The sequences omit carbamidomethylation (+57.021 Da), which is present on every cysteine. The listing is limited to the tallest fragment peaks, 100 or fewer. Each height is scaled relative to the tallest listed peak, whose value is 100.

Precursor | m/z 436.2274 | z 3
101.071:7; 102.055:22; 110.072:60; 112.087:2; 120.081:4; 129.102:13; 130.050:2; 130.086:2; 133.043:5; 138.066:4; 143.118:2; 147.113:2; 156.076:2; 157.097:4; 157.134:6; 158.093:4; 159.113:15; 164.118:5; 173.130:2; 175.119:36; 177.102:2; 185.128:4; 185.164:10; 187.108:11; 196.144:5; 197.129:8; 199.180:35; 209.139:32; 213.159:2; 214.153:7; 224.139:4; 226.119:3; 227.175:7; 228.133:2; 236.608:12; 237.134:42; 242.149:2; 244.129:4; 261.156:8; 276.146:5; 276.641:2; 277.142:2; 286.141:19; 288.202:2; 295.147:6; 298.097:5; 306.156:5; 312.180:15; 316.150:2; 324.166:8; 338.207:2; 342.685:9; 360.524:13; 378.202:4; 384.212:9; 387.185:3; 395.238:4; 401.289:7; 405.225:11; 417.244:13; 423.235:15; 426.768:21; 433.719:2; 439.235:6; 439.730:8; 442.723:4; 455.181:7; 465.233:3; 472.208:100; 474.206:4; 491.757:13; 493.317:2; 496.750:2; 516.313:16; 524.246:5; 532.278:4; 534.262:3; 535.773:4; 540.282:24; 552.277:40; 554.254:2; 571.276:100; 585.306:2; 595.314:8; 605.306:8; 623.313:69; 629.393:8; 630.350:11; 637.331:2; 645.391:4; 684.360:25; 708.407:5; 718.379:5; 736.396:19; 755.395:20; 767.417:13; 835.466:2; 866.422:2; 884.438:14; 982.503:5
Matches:
1) HVSVEALVCHR (high)
Modified residues: only the fixed ones
Monoisotopic mass: 1305.6612 Da
Backbone bonds with an ion: 10 of 10
From protein: Sorting nexin-2 (SNX2, O60749)
Protein positions: 324-334
Organism: Homo sapiens
Order not shown by the fragments: none
Ions assigned: imm(E) (102.055), imm(H) (110.072), imm(R-NH3) (112.087), imm(C(cam)) (133.043), int AL-CO (157.134), y1-NH3 (158.093), int VS-CO (159.113), y1 (175.119), int AL (185.128), int LV-CO (185.164), int VS (187.108), a2 (209.139), int LV (213.159), y3(2+) (236.608), b2 (237.134), b5(2+) (276.641), y4(2+) (286.141), y2-NH3 (295.147), int CH (298.097), b3-H2O (306.156), y2 (312.180), int SVE (316.150), b3 (324.166), y5(2+) (342.685), y6(2+) (378.202), int SVEA (387.185), a4 (395.238), b4-H2O (405.225), b4 (423.235), y7-H2O(2+) (433.719), y7(2+) (442.723), y3-NH3 (455.181), y3 (472.208), b5-H2O (534.262), y9(2+) (535.773), b5 (552.277), y4-NH3 (554.254), y4 (571.276), y10(2+) (585.306), b6-H2O (605.306), b6 (623.313), y5 (684.360), a7 (708.407), b7 (736.396), y6 (755.395), b8 (835.466), y7-H2O (866.422), y7 (884.438)
Probably co-isolated: LLPSQHNDIIR (3+), giving b2 (227.175), y2 (288.202), y3 (401.289), y4 (516.313), y6 (767.417), y8 (982.503)

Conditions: Material from Homo sapiens was analysed. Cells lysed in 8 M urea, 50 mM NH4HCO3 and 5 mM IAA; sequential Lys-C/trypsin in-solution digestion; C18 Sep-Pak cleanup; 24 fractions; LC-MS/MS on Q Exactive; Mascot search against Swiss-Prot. Fragmentation | HCD.